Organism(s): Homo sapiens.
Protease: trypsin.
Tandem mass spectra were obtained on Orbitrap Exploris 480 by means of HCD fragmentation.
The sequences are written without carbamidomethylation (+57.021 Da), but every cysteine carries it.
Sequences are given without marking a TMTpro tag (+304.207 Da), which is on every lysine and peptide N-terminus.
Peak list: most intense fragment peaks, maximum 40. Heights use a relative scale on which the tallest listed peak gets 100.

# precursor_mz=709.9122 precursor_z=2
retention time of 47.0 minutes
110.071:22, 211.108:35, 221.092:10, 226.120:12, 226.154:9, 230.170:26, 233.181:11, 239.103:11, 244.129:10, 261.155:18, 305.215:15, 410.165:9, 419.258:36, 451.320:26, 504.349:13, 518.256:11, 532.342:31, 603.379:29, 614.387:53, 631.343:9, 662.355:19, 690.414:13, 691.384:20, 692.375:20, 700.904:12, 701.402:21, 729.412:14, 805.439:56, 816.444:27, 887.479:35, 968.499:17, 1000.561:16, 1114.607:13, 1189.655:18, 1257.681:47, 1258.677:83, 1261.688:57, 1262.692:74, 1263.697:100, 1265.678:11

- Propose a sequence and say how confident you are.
  NIASDYK
Chance of being right: 99%
Other candidates: none close

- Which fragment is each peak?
  805.439: b5
614.387: y2
419.258: b1
887.479: y5
532.342: b2
603.379: b3
816.444: y4
451.320: y1
701.402: parent-NH3^2
968.499: b6
1000.561: y6
305.215: cleaved tag
729.412: y3
690.414: b4
504.349: a2
700.904: parent-H2O^2

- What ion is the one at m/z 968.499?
  Identity of m/z 968.499: b6 - the first 6 residues (NIASDY), charge 1+.

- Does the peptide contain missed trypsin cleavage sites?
  Zero missed sites.

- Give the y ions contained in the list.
  y1, y2, y3, y4, y5 and y6.